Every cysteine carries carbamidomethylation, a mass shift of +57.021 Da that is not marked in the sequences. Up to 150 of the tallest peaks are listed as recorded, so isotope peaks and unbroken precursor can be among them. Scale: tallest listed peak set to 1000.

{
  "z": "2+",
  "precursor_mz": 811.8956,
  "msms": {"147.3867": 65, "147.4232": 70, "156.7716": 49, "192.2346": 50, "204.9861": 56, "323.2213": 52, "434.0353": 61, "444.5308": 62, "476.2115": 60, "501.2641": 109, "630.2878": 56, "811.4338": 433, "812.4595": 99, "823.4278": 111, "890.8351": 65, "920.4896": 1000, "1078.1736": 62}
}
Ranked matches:
* ASSCPSIPPPQPAGEK	60%
Precursor neutral mass: 1621.777 Da
Matched peaks:
501.2641	y5
823.4278	y8
920.4896	y9

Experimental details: Species listed for the study: Spodoptera frugiperda and Trichoplusia ni. Sample details: strain: High Five; material: cells; extract: tryptic peptides, high pH reversed-phase prefractionated; method: MaxQuant Andromeda peak list, HCD FTMS. The peptides come from proteins digested with trypsin. Multiply charged fragments may be listed at their singly charged m/z, since the data were charge-deconvoluted.